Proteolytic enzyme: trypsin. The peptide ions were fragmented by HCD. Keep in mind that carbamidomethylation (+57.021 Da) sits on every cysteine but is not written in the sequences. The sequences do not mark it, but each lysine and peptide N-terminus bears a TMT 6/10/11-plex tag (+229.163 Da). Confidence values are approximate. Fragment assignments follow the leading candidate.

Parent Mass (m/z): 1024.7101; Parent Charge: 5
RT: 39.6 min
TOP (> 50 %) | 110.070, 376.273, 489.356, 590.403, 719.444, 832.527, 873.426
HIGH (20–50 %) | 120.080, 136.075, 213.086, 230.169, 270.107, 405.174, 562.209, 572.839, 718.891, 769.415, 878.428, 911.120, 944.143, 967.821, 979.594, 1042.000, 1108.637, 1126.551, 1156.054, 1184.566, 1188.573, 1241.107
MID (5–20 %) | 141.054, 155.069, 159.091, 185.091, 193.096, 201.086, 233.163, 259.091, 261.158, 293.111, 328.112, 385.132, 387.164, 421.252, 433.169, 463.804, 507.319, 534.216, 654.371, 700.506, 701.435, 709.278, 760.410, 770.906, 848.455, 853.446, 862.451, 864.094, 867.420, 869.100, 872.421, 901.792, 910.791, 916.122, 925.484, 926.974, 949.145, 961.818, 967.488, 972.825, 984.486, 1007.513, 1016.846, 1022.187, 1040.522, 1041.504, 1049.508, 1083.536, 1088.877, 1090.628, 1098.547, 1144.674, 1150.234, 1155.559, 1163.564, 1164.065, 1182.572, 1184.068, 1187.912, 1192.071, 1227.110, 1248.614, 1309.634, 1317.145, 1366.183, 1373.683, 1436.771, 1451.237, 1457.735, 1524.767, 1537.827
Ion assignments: 376.273: y1 +K, 489.356: y2 +L, 590.403: y3 +T, 719.444: y4 +E, 832.527: y5 +L, 979.594: y6 +F, 1108.637: y7 +E, 700.506: b2 +LK, 463.804: b4++ +PE, 507.319: b5++ +S, 1144.674: b6 +M, 572.839: b6++, 654.371: b7++ +Y, 1436.771: b8 +E, 718.891: b8++, 1537.827: b9 +T, 769.415: b9++, 862.451: b10++ +W, 926.974: b11++ +E, 984.486: b12++ +D, 1042.000: b13++ +D, 1098.547: b14++ +L, 1156.054: b15++ +D, 1184.566: b16++ +G, 1241.107: b17++ +I, 1309.634: b18++ +H, 873.426: b18+++, 1366.183: b19++ +I, 911.120: b19+++, 944.143: b20+++ +V, 1451.237: b21++ +A, 967.821: b21+++, 1524.767: b22++ +F, 1016.846: b22+++, 1040.522: b23+++ +A, 1083.536: b24+++ +E, 1126.551: b25+++ +E, 1150.234: b26+++ +A, 1188.573: b27+++ +D, 701.435: y4-H2O, 1090.628: y7-H2O, 760.410: b9-H2O++, 853.446: b10-H2O++, 201.086: internal AE, 233.163: internal FL-CO, 259.091: internal EE, 261.158: internal FL, 293.111: internal YE, 421.252: internal GIHI, 110.070: imm(H), 120.080: imm(F), 136.075: imm(Y), 159.091: imm(W), 230.169: intact tag
Top hit: LKPESMYETWEDDLDGIHIVAFAEEADP(ox)DGYEFLETLK (0.90)
Molecular formula: C224[13C]12H351N46[15N]3O75S
Theoretical neutral mass: 5118.5192 Da
Bond coverage: 32 of 37
Stretches of unproven order: L1-K2, P3-E4, P28-Y31